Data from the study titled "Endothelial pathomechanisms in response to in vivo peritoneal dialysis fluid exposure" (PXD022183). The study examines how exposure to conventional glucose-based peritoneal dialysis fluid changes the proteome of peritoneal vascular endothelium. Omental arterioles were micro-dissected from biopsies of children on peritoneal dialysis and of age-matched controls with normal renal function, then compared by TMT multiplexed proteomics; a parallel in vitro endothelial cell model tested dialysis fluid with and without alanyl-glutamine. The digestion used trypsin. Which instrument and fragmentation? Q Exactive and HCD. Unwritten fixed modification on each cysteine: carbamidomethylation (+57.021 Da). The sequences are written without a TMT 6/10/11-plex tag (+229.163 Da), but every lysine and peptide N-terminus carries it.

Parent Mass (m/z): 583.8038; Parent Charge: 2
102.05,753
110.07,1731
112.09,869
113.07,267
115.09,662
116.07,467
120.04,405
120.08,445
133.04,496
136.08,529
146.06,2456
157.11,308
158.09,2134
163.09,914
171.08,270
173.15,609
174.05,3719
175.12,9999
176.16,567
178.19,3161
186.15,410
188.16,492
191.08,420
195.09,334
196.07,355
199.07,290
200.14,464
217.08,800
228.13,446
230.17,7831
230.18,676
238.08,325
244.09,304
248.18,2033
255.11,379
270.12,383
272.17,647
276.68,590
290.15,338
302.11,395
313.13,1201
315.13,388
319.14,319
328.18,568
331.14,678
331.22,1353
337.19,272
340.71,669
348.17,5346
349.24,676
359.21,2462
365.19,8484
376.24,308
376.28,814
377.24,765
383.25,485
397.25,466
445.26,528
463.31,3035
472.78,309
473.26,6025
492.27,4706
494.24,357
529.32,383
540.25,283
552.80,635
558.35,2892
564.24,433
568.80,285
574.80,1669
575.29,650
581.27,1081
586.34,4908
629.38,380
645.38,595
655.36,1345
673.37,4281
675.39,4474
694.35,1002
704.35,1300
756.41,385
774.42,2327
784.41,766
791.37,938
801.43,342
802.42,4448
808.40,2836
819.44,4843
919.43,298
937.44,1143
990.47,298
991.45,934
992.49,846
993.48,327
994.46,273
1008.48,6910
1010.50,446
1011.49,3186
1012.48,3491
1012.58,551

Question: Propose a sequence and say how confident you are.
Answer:
#1 ENISEW(kyn)R - 0.90

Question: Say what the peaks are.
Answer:
mz,ion
102.05,imm(E)
112.09,imm(R-NH3)
157.11,y(1)-H2O
158.09,y(1)-NH3
175.12,y(1)
199.07,internal SE-H2O
200.14,internal NI-CO
217.08,internal SE
228.13,internal NI
230.17,tag ion
331.22,a(1)
348.17,y(2)-NH3
359.21,b(1)
365.19,y(2)
445.26,a(2)
473.26,b(2)
494.24,y(3)
558.35,a(3)
564.24,y(4)-NH3
574.80,prec-H2O++
575.29,prec-NH3++
581.27,y(4)
586.34,b(3)
645.38,a(4)
655.36,b(4)-H2O
673.37,b(4)
694.35,y(5)
774.42,a(5)
784.41,b(5)-H2O
791.37,y(6)-NH3
802.42,b(5)
808.40,y(6)
992.49,b(6)

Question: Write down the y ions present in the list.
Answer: y1, y2, y3, y4, y5 and y6.

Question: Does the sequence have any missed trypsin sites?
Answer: None were missed.